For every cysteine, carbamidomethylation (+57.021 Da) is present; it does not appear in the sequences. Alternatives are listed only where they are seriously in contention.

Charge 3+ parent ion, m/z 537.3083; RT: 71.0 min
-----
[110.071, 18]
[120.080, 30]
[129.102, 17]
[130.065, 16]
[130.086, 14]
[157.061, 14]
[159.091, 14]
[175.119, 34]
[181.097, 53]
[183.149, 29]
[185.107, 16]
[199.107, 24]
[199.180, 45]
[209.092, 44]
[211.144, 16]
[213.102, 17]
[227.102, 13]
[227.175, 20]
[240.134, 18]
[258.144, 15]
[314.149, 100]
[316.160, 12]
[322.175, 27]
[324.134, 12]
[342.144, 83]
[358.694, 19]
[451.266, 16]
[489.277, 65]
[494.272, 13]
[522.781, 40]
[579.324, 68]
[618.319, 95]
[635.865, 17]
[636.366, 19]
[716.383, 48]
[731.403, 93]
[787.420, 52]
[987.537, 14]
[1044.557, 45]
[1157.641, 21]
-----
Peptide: [Acetyl]-SPILLGSLAHQIYR
Confidence in the match: 0.99
Modifications: acetylation on the N-terminus; Molecular formula: C74H120N20O20; Precursor error: +2.7 ppm; Matched intensity: 43%; Backbone bonds with an ion: 10 of 13; Protein: 3-hydroxyisobutyrate dehydrogenase, mitochondrial (HIBADH, P31937); Organism: Homo sapiens; Neutral mass: 1608.903 Da
Annotation: y1+ +R (175.119), y3+ +IY (451.266), y4+ +Q (579.324), y5+ +H (716.383), y5++ (358.694), y6+ +A (787.420), y8+ +SL (987.537), y8++ (494.272), y9+ +G (1044.557), y9++ (522.781), y10+ +L (1157.641), y11++ +L (635.865), b2+ +[Acetyl]-SP (227.102), b2-H2O+ (209.092), b3-H2O+ (322.175), a2+ (199.107), internal LGS-H2O (240.134), internal LGS (258.144), imm(H) (110.071), y11++ 13C (636.366)

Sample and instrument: Species: Homo sapiens. Conditions of this sample: clinical group: histologically normal; time: adult; material: testis; extract: SDS-PAGE gel protein fractionation; method: gel fractionation, LTQ Orbitrap Elite; fraction: 18. Proteolytic enzyme: trypsin. Spectra were acquired by HCD fragmentation.